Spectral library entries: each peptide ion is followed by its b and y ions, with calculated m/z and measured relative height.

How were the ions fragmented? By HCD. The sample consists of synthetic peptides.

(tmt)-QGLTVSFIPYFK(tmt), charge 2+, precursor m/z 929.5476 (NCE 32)
358.229 = 19 b1; 376.276 = 25 y1; 415.250 = 10 b2; 523.344 = 16 y2; 528.334 = 21 b3;
629.382 = 21 b4; 686.407 = 3 y3; 728.450 = 20 b5; 783.460 = 100 y4; 815.482 = 17 b6;
896.544 = 13 y5; 962.551 = 28 b7; 1043.613 = 8 y6; 1075.635 = 49 b8; 1130.645 = 19 y7;
1229.713 = 7 y8; 1330.761 = 9 y9; 1335.751 = 3 b10; 1443.845 = 2 y10; 1482.819 = 3 b11;
1500.866 = 6 y11

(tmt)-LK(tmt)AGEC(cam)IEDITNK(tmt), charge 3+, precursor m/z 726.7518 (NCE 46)
343.254 = 61 b1; 350.760 = 33 b2 2+; 376.276 = 88 y1; 386.278 = 20 b3 2+; 414.789 = 25 b4 2+;
479.310 = 86 b5 2+; 490.319 = 82 y2; 559.326 = 88 b6 2+; 591.366 = 100 y3; 615.868 = 17 b7 2+;
680.389 = 24 b8 2+; 700.512 = 35 b2; 704.450 = 40 y4; 737.902 = 65 b9 2+; 819.477 = 28 y5;
828.571 = 12 b4; 948.520 = 17 y6; 957.613 = 27 b5; 1117.644 = 11 b6; 1221.635 = 5 y8;
1359.771 = 5 b8; 1474.798 = 10 b9; 1478.736 = 4 y11

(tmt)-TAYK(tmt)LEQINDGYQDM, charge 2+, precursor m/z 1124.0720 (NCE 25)
150.058 = 2 y1; 331.218 = 3 b1; 393.144 = 5 y3; 402.255 = 3 b2; 565.318 = 2 b3;
613.229 = 2 y5; 646.884 = 4 b7 2+; 703.426 = 11 b8 2+; 728.256 = 2 y6; 760.448 = 13 b9 2+;
817.961 = 100 b10 2+; 842.299 = 7 y7; 846.472 = 11 b11 2+; 922.576 = 4 b4; 928.004 = 24 b12 2+;
955.383 = 2 y8; 992.033 = 30 b13 2+; 1035.660 = 4 b5; 1049.547 = 58 b14 2+; 1083.441 = 2 y9;
1164.703 = 6 b6; 1212.484 = 2 y10; 1292.761 = 5 b7; 1405.846 = 4 b8

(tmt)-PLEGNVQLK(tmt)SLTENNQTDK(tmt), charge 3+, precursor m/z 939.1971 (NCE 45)
327.223 = 6 b1; 376.276 = 100 y1; 440.307 = 31 b2; 491.303 = 18 y2; 569.350 = 42 b3;
592.350 = 22 y3; 626.371 = 19 b4; 719.445 = 10 b9 2+; 720.409 = 7 y4; 740.414 = 63 b5;
762.961 = 7 b10 2+; 834.452 = 7 y5; 839.482 = 25 b6; 948.495 = 11 y6; 967.541 = 39 b7;
1077.537 = 4 y7; 1080.625 = 12 b8; 1178.585 = 6 y8

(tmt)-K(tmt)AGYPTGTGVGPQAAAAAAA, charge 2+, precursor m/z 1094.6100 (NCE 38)
161.092 = 5 y2; 232.129 = 2 y3; 587.428 = 43 b1; 658.465 = 20 b2; 695.908 = 82 b10 2+;
724.419 = 100 b11 2+; 741.389 = 1 y9; 772.945 = 8 b12 2+; 836.975 = 73 b13 2+; 872.493 = 45 b14 2+;
878.550 = 68 b4; 908.012 = 27 b15 2+; 943.530 = 13 b16 2+; 975.603 = 1 b5; 979.049 = 4 b17 2+;
1076.651 = 10 b6; 1133.672 = 9 b7; 1234.720 = 12 b8; 1291.741 = 21 b9; 1390.809 = 25 b10;
1447.831 = 16 b11

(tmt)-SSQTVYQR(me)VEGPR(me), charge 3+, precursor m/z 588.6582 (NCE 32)
172.108 = 9 y3 2+; 189.135 = 28 y1; 286.187 = 5 y2; 343.209 = 100 y3; 371.222 = 5 y6 2+;
404.234 = 6 b2; 435.251 = 5 y7 2+; 472.251 = 25 y4; 516.783 = 3 y8 2+; 532.293 = 19 b3;
566.317 = 6 y9 2+; 571.320 = 45 y5; 597.327 = 15 b8 2+; 616.841 = 6 y10 2+; 633.341 = 52 b4;
646.862 = 5 b9 2+; 680.870 = 5 y11 2+; 711.383 = 93 b10 2+; 724.386 = 24 y12 2+; 732.409 = 48 b5;
739.894 = 23 b11 2+; 788.420 = 16 b12 2+; 895.472 = 13 b6; 1023.531 = 8 b7

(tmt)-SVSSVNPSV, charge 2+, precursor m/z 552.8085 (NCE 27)
205.118 = 4 y2; 302.171 = 70 y3; 317.202 = 1 b1; 416.214 = 5 y4; 416.271 = 2 b2;
503.303 = 2 b3; 590.335 = 10 b4; 689.403 = 25 b5; 803.446 = 100 b6

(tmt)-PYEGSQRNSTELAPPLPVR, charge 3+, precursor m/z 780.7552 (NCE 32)
175.119 = 50 y1; 524.275 = 17 b7 2+; 619.329 = 17 b3; 678.430 = 67 y6; 739.857 = 67 b11 2+;
749.467 = 33 y7; 796.399 = 50 b12 2+; 831.918 = 100 b13 2+; 861.468 = 50 y16 2+; 862.551 = 33 y8;
985.513 = 33 b16 2+; 1083.573 = 33 b18 2+